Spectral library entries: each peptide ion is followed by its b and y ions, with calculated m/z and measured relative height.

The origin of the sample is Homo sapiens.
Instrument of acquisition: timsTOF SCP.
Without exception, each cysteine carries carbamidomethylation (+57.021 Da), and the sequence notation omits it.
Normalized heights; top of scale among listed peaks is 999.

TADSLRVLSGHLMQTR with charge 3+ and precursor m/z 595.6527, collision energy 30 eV
* 276.167 -> 389 = y2
* 288.119 -> 370 = b3
* 322.672 -> 426 = b6^2
* 324.679 -> 462 = y5^2
* 375.151 -> 302 = b4
* 393.208 -> 413 = y6^2
* 404.225 -> 284 = y3
* 421.719 -> 506 = y7^2
* 465.235 -> 216 = y8^2
* 472.264 -> 247 = b9^2
* 500.775 -> 759 = b10^2
* 521.777 -> 537 = y9^2
* 535.266 -> 561 = y4
* 569.304 -> 345 = b11^2
* 571.311 -> 68 = y10^2
* 625.846 -> 475 = b12^2
* 644.336 -> 123 = b6
* 648.350 -> 999 = y5
* 649.362 -> 376 = y11^2
* 691.366 -> 851 = b13^2
* 705.904 -> 542 = y12^2
* 743.405 -> 228 = b7
* 749.420 -> 444 = y13^2
* 785.409 -> 123 = y6
* 806.933 -> 839 = y14^2
* 842.430 -> 364 = y7
* 842.452 -> 376 = y15^2
* 856.489 -> 210 = b8
* 929.462 -> 432 = y8
* 943.521 -> 117 = b9
* 1000.542 -> 389 = b10
* 1042.546 -> 148 = y9

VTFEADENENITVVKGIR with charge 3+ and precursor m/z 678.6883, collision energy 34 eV
* 345.224 -> 384 = y3
* 473.319 -> 711 = y4
* 477.234 -> 442 = b4
* 500.319 -> 788 = y9^2
* 564.840 -> 327 = y10^2
* 572.388 -> 355 = y5
* 621.862 -> 999 = y11^2
* 671.456 -> 759 = y6
* 686.383 -> 643 = y12^2
* 743.897 -> 759 = y13^2
* 772.504 -> 471 = y7
* 779.415 -> 749 = y14^2
* 792.341 -> 375 = b7
* 843.936 -> 490 = y15^2
* 885.588 -> 403 = y8
* 917.471 -> 461 = y16^2
* 967.995 -> 768 = y17^2
* 999.631 -> 451 = y9

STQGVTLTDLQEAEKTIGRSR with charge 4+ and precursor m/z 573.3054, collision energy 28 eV
* 374.167 -> 520 = b4
* 509.294 -> 814 = y9^2
* 573.815 -> 747 = y10^2
* 637.844 -> 999 = y11^2
* 694.386 -> 579 = y12^2
* 751.900 -> 588 = y13^2
* 802.424 -> 705 = y14^2
* 909.489 -> 680 = y16^2
* 1017.580 -> 386 = y9

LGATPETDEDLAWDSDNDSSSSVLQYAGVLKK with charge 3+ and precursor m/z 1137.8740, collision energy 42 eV
* 242.150 -> 473 = b3
* 343.198 -> 447 = b4
* 388.292 -> 692 = y3
* 569.293 -> 324 = b6
* 615.419 -> 237 = y6
* 733.914 -> 999 = y14^2
* 778.482 -> 482 = y7
* 785.368 -> 833 = b8
* 906.541 -> 412 = y8
* 914.410 -> 701 = b9
* 1029.437 -> 315 = b10

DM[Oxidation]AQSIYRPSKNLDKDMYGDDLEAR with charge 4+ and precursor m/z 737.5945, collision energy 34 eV
* 246.156 -> 659 = y2
* 263.070 -> 609 = b2
* 334.107 -> 480 = b3
* 462.165 -> 729 = b4
* 469.714 -> 999 = y8^2
* 488.283 -> 490 = y4
* 535.235 -> 959 = y9^2
* 603.310 -> 480 = y5
* 714.309 -> 180 = y12^2
* 718.337 -> 430 = y6
* 775.358 -> 569 = y7
* 935.436 -> 779 = y16^2
* 938.421 -> 669 = y8
* 981.446 -> 450 = b8

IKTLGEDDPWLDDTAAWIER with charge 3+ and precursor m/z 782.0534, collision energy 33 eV
* 242.186 -> 63 = b2
* 302.166 -> 30 = y4^2
* 304.162 -> 121 = y2
* 337.685 -> 58 = y5^2
* 343.234 -> 104 = b3
* 373.203 -> 110 = y6^2
* 417.246 -> 352 = y3
* 423.727 -> 134 = y7^2
* 436.722 -> 122 = b8^2
* 456.318 -> 112 = b4
* 481.241 -> 62 = y8^2
* 485.248 -> 149 = b9^2
* 513.340 -> 70 = b5
* 538.754 -> 61 = y9^2
* 578.288 -> 314 = b10^2
* 595.296 -> 171 = y10^2
* 603.325 -> 686 = y4
* 634.830 -> 231 = b11^2
* 642.382 -> 83 = b6
* 674.362 -> 999 = y5
* 688.336 -> 27 = y11^2
* 692.343 -> 166 = b12^2
* 736.862 -> 179 = y12^2
* 745.399 -> 527 = y6
* 749.857 -> 91 = b13^2
* 757.409 -> 73 = b7
* 794.376 -> 51 = y13^2
* 800.380 -> 183 = b14^2
* 835.899 -> 85 = b15^2
* 846.447 -> 233 = y7
* 851.889 -> 10 = y14^2
* 871.418 -> 44 = b16^2
* 872.436 -> 374 = b8
* 916.410 -> 52 = y15^2
* 944.921 -> 57 = y16^2
* 961.474 -> 228 = y8
* 964.457 -> 69 = b17^2
* 969.489 -> 117 = b9
* 1001.463 -> 67 = y17^2
* 1020.999 -> 30 = b18^2
* 1051.987 -> 55 = y18^2
* 1076.501 -> 322 = y9
* 1085.521 -> 67 = b19^2
* 1155.568 -> 182 = b10
* 1189.585 -> 160 = y10
* 1268.652 -> 34 = b11
* 1375.664 -> 32 = y11
* 1383.679 -> 21 = b12

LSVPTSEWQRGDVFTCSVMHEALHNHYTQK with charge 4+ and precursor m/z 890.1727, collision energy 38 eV
* 275.171 -> 759 = y2
* 300.192 -> 626 = b3
* 376.219 -> 759 = y3
* 397.245 -> 506 = b4
* 498.292 -> 306 = b5
* 539.282 -> 853 = y4
* 620.807 -> 839 = y10^2
* 621.317 -> 853 = b11^2
* 676.341 -> 480 = y5
* 689.337 -> 906 = y11^2
* 728.365 -> 719 = b13^2
* 754.857 -> 679 = y12^2
* 790.384 -> 426 = y6
* 804.391 -> 999 = y13^2
* 847.907 -> 240 = y14^2
* 927.443 -> 253 = y7
* 927.922 -> 386 = y15^2
* 978.446 -> 919 = y16^2
* 1101.515 -> 866 = y18^2
* 1111.564 -> 559 = y9

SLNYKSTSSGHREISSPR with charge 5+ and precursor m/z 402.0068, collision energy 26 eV
* 272.172 -> 320 = y2
* 280.164 -> 952 = y5^2
* 359.204 -> 631 = y3
* 446.236 -> 659 = y4
* 491.265 -> 999 = y8^2
* 559.320 -> 396 = y5
* 606.808 -> 104 = y11^2
* 688.362 -> 179 = y6
* 700.847 -> 659 = y13^2
* 764.895 -> 575 = y14^2

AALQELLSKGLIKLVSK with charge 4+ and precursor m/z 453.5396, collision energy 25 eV
* 513.267 -> 236 = b5
* 536.858 -> 942 = y10^2
* 574.392 -> 273 = y5
* 593.400 -> 999 = y11^2
* 626.351 -> 386 = b6
* 649.942 -> 942 = y12^2
* 714.463 -> 302 = y13^2
* 857.582 -> 189 = y8

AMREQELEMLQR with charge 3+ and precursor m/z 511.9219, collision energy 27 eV
* 303.178 -> 844 = y2
* 359.186 -> 321 = b3
* 373.169 -> 785 = b6^2
* 416.262 -> 619 = y3
* 488.229 -> 119 = b4
* 547.302 -> 642 = y4
* 588.290 -> 523 = y9^2
* 616.287 -> 690 = b5
* 616.294 -> 916 = b10^2
* 676.345 -> 999 = y5
* 745.330 -> 904 = b6
* 789.429 -> 797 = y6

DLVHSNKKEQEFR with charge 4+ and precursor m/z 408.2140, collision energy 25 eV
* 226.119 -> 117 = y3^2
* 229.118 -> 88 = b2
* 322.187 -> 803 = y2
* 333.664 -> 225 = b6^2
* 418.717 -> 51 = y6^2
* 451.230 -> 926 = y3
* 465.246 -> 106 = b4
* 482.764 -> 143 = y7^2
* 539.786 -> 75 = y8^2
* 552.278 -> 44 = b5
* 579.289 -> 490 = y4
* 583.302 -> 423 = y9^2
* 590.309 -> 20 = b10^2
* 651.831 -> 408 = y10^2
* 708.331 -> 999 = y5
* 794.416 -> 40 = b7
* 836.426 -> 381 = y6
* 964.521 -> 71 = y7
* 1078.564 -> 172 = y8
* 1165.596 -> 115 = y9

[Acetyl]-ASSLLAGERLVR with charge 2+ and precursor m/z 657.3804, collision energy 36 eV
* 288.119 -> 956 = b3
* 387.271 -> 898 = y3
* 401.203 -> 420 = b4
* 514.287 -> 999 = b5
* 543.373 -> 970 = y4
* 585.324 -> 376 = b6
* 729.437 -> 724 = y6
* 800.474 -> 362 = y7
* 913.558 -> 362 = y8
* 1026.642 -> 145 = y9
* 1139.642 -> 333 = b11

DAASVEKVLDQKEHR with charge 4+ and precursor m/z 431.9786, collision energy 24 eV
* 312.178 -> 515 = y2
* 349.191 -> 999 = y5^2
* 406.704 -> 725 = y6^2
* 441.220 -> 810 = y3
* 463.246 -> 778 = y7^2
* 512.780 -> 515 = y8^2
* 569.315 -> 95 = y4
* 641.349 -> 347 = y10^2
* 697.374 -> 421 = y5
* 734.399 -> 662 = y12^2
* 812.401 -> 231 = y6
* 925.485 -> 652 = y7
* 1024.553 -> 305 = y8

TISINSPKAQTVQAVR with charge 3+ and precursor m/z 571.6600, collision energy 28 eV
* 274.187 -> 439 = y2
* 401.233 -> 527 = y7^2
* 473.283 -> 845 = y4
* 520.790 -> 977 = b10^2
* 572.352 -> 702 = y5
* 592.841 -> 746 = y11^2
* 649.862 -> 538 = y12^2
* 673.399 -> 538 = y6
* 706.404 -> 604 = y13^2
* 749.920 -> 999 = y14^2
* 801.458 -> 209 = y7
* 872.495 -> 99 = y8